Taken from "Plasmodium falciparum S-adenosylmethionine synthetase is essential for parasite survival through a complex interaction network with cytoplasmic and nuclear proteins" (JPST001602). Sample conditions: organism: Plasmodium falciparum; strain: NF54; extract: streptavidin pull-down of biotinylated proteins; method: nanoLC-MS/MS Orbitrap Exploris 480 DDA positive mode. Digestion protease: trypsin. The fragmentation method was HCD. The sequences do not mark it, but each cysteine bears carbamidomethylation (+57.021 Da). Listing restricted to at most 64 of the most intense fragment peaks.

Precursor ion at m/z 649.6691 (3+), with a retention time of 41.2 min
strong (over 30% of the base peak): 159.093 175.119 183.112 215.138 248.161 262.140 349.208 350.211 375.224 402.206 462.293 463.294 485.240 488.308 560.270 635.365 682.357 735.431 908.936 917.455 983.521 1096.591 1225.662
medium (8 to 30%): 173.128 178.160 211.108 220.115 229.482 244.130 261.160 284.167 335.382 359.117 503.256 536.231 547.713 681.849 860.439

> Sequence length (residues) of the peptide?
Residues: 16.

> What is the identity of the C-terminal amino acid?
That is lysine (K).

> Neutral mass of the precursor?
The calculation (m/z − 1.00728) × 3 returns 1945.985 Da.

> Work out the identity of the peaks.
211.11 [b2-NH3]; 244.13 [y2-H2O]; 261.16 [int FL]; 262.14 [y2]; 359.12 [int NDE]; 375.22 [y3]; 488.31 [y4]; 635.37 [y5]; 681.85 [y11^2]; 682.36 [y11^2 M+1]; 860.44 [y14^2]; 908.94 [y15-NH3^2]; 917.46 [y15^2]; 983.52 [y8]; 1096.59 [y9]; 1225.66 [y10]

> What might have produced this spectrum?
INDELHELSNFFLIDK (confidence 0.99)